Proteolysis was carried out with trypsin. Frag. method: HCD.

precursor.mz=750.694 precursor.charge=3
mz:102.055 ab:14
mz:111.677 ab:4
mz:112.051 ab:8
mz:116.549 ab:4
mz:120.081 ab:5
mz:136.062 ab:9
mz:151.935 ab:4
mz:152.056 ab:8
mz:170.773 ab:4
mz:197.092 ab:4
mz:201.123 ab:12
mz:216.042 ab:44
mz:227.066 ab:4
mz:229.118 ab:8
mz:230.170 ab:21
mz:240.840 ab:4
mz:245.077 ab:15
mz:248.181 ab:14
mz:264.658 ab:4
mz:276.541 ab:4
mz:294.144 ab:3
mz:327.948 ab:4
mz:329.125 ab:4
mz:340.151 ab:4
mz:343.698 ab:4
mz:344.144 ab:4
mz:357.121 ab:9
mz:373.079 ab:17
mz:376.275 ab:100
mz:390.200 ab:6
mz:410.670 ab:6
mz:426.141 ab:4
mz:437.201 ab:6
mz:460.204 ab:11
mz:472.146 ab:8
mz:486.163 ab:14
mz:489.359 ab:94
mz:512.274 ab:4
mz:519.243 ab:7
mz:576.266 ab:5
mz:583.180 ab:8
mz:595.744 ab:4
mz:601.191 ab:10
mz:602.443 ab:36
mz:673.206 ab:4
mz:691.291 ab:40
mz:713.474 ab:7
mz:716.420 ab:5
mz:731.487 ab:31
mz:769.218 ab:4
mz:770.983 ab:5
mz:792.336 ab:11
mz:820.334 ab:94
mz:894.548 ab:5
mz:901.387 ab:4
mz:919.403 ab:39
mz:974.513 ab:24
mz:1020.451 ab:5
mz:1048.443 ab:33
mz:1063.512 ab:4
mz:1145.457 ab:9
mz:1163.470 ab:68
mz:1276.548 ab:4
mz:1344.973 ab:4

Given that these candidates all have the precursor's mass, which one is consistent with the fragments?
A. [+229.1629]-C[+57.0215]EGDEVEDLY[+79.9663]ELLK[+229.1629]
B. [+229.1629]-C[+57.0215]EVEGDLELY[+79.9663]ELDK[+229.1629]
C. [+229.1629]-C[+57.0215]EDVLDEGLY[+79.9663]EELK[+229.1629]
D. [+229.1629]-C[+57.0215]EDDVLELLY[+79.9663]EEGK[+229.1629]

Answer A: [+229.1629]-C[+57.0215]EGDEVEDLY[+79.9663]ELLK[+229.1629]. Matched b and y ions by option: 14 for A, 4 for B, 4 for C and 3 for D.

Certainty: 99%
Fragment assignments: 102.06 is Imm-E, 201.12 is int EV-CO, 216.04 is Imm-Y(ph), 227.07 is int DE-H2O, 229.12 is int EV, 230.17 is cleaved tag, 245.08 is int DE, 329.13 is int LY[+79.9663]-CO, 344.14 is int DEV, 357.12 is int LY[+79.9663], 373.08 is int Y[+79.9663]E, 376.28 is y1, 390.20 is b1, 472.15 is int DLY[+79.9663], 486.16 is int LY[+79.9663]E, 489.36 is y2, 519.24 is b2, 576.27 is b3, 601.19 is int EDLY[+79.9663], 602.44 is y3, 691.29 is b4, 713.47 is y4-H2O, 731.49 is y4, 792.34 is a5, 820.33 is b5, 901.39 is b6-H2O, 919.40 is b6, 974.51 is y5, 1020.45 is a7, 1048.44 is b7, 1145.46 is b8-H2O, 1163.47 is b8, 1276.55 is b9